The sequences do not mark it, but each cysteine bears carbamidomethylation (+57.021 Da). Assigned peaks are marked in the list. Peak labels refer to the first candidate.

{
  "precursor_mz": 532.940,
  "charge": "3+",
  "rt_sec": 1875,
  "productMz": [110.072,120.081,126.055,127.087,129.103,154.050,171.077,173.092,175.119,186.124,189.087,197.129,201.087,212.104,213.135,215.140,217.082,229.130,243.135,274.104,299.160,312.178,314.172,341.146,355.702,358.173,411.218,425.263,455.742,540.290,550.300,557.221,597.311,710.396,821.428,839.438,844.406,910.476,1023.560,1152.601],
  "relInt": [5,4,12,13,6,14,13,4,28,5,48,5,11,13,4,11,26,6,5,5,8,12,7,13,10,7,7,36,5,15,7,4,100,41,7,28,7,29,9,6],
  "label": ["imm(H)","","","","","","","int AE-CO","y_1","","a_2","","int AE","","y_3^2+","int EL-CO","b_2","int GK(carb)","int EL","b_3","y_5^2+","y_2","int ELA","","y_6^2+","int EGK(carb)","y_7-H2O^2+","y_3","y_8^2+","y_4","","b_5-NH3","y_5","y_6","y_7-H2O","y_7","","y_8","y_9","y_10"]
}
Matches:
1) SEGK(carb)ELAEIGDLHR [fairly high]
PTMs: carbamylation on K4 | Explained intensity: 81% | Bond coverage: 12 of 13 | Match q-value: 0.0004 | From protein: Dihydroorotase (pyrC, A0A0S4KVN3) | Protein positions: 130-143 | Taxon: Candidatus Nitrospira | Residues whose order the peaks leave open: S1-E2

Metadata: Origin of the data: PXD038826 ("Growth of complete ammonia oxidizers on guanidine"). The sample comes from Candidatus Nitrospira inopinata. Peptides were generated by digestion with trypsin. Mass spectrometer: Q Exactive HF. Fragmentation method: HCD.